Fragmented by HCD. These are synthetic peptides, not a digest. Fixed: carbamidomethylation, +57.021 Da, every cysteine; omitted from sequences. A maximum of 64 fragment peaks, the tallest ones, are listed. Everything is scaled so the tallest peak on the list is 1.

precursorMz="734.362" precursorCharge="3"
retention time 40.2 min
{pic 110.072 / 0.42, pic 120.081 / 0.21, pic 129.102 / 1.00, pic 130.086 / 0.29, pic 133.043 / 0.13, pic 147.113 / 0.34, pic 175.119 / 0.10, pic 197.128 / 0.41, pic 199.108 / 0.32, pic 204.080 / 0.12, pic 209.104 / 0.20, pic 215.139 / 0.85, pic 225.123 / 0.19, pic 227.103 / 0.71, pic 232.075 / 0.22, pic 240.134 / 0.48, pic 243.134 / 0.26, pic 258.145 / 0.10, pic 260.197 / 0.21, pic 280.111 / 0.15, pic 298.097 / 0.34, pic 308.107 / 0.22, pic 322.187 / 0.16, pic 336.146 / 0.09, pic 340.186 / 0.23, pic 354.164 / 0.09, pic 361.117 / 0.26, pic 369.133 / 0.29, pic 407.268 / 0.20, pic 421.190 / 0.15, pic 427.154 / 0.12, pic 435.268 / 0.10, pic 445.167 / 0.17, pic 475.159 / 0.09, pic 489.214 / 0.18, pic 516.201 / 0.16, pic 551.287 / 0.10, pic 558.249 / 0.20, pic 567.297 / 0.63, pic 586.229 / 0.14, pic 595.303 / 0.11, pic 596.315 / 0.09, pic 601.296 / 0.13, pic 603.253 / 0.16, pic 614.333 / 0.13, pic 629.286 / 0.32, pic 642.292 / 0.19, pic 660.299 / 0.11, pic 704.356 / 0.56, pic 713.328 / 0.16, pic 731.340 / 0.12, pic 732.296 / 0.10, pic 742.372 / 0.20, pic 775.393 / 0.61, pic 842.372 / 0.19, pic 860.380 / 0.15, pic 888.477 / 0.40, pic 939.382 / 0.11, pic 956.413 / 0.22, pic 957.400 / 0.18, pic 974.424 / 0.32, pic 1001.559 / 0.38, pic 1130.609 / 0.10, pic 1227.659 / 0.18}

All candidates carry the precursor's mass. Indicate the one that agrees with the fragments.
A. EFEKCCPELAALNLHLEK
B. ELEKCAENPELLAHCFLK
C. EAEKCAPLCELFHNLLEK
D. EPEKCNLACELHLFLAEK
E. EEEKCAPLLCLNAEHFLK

Option B: ELEKCAENPELLAHCFLK.

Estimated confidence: very strong, 99%
Fragment annotation: y1 (147.113) | y2 (260.197) | y3 (407.268) | y4 (567.297) | y5 (704.356) | y6 (775.393) | y7 (888.477) | y8 (1001.559) | y9 (1130.609) | y10 (1227.659) | y10(2+) (614.333) | b2 (243.134) | b5 (660.299) | b6 (731.340) | b7 (860.380) | b8 (974.424) | y1-18 (129.102) | y1-17 (130.086) | b2-18 (225.123) | b3-18 (354.164) | b5-18 (642.292) | b6-18 (713.328) | b7-18 (842.372) | b8-18 (956.413) | b8-17 (957.400) | a2 (215.139) | internal PE-28 (199.108) | internal CA-28 (204.080) | internal AH (209.104) | internal PE (227.103) | internal CA (232.075) | internal EK-18 (240.134) | internal EK (258.145) | internal CF-28 (280.111) | internal HC (298.097) | internal CF (308.107) | internal LAH (322.187) | internal PEL (340.186) | internal CAE (361.117) | internal AHC (369.133) | internal CFL (421.190) | internal LLAH (435.268) | internal HCF (445.167) | internal CAEN (475.159) | internal EKCA (489.214) | internal AHCF (516.201) | internal HCFL (558.249) | imm H (110.072) | imm F (120.081) | imm C(cam) (133.043)